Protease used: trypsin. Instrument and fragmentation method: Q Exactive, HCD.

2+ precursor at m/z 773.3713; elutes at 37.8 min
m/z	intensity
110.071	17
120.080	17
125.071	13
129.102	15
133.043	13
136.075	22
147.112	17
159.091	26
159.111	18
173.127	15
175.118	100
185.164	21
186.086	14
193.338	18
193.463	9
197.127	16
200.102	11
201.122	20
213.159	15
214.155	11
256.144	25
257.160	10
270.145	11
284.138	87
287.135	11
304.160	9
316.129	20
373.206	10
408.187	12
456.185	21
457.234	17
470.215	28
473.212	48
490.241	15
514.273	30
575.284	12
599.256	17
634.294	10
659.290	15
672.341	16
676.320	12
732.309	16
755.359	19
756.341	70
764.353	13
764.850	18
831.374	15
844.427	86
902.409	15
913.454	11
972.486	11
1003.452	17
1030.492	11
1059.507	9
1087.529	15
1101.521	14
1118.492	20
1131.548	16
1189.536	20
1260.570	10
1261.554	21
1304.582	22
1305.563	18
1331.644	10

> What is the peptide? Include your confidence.
QLGC(cam)GWATSAPGNAR
Estimated confidence: 90%

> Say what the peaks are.
y1 (175.118), y9 (844.427), y5 (514.273), imm(W) (159.091), y13 (1304.582), precursor-17^2 (764.850), y7 (672.341), y11 (1087.529), imm(C(cam)) (133.043), precursor-18^2 (764.353), a2 (214.155)

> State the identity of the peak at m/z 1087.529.
The ion y11 gives the peak at m/z 1087.529; it corresponds to the last 11 residues (GWATSAPGNAR), charge 1+.

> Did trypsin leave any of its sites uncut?
No site was missed.

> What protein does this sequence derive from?
Scavenger receptor cysteine-rich domain-containing protein DMBT1 (DMBT1, Q9UGM3), residues 403 to 417.